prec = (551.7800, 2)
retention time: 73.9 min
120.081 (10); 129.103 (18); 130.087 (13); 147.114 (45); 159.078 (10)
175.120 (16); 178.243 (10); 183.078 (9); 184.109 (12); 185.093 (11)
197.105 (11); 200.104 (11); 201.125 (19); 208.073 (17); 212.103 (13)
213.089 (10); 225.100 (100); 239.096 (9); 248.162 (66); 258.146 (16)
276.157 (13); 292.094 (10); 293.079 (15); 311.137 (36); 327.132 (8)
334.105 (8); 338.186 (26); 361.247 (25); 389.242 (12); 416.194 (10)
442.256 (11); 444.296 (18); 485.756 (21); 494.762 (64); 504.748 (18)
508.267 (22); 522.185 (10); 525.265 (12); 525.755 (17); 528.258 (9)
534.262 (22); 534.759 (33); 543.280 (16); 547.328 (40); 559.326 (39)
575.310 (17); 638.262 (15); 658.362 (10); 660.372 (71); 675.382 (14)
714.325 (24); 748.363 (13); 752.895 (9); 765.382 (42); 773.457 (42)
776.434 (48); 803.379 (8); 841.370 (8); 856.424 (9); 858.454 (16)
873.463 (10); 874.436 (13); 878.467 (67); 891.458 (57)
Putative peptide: SHLW[Trp->Kynurenin]ADIEK
Estimated confidence: good
Modified residues: oxidation to kynurenine on W4
Chemical formula: C49H75N13O16
Precursor error: -0.0 ppm
Explained intensity: 31%
Cleavages seen: 7 of 8
Species: Caenorhabditis elegans
Neutral mass: 1101.545 Da
Peak assignments: y1 = 147.114, y2 = 276.157, y3 = 389.242, y5 = 575.310, y6 = 765.382, y7 = 878.467, y8++ = 508.267, b2 = 225.100, b3 = 338.186, b4 = 528.258, b6 = 714.325, y1-H2O = 129.103, y1-NH3 = 130.087, y2-H2O = 258.146, y6-NH3 = 748.363, a2 = 197.105
Another precursor seems to contribute: NPDTQWITK, 2+, precursor 551.78. Ions: b2 = 212.103, y2 = 248.162, b3 = 327.132, y3 = 361.247, y4 = 547.328, y6 = 776.434, y7 = 891.458

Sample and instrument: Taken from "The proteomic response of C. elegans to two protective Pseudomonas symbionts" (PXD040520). The sample was obtained from Caenorhabditis elegans. The sample: material: whole body; genotype: wild type; treatment: Pseudomonas lurida MYb11; time: 12 h post L4 (young adult); medium: peptone-free medium plates. Proteins were subjected to digestion with trypsin. Spectra from Orbitrap Fusion Lumos, fragmentation method HCD.